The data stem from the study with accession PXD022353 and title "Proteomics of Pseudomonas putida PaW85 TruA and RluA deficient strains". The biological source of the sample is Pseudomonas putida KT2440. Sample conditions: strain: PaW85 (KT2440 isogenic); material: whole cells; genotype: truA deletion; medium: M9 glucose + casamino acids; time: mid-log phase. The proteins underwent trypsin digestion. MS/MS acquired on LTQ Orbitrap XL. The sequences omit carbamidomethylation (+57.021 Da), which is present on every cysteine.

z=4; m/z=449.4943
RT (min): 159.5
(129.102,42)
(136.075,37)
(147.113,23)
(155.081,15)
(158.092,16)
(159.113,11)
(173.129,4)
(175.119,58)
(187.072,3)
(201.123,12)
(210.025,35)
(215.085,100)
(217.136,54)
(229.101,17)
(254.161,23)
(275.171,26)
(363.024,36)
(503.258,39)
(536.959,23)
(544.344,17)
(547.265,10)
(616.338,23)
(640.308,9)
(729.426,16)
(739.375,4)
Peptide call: RPEQEVVPMLLEQAR
Match probability: 0.99
Modifications: none; Share of listed intensity explained: 29%; Cleavages seen: 7 of 14; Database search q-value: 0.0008; From protein: Bifunctional protein PutA (putA, Q88D80); Position in protein: 99-113; Species: Pseudomonas putida; Observed mass: 1793.948 Da
Peak identities:
158.092 y1-NH3
175.119 y1
254.161 b2
503.258 y4
616.338 y5
640.308 b5
729.426 y6
739.375 b6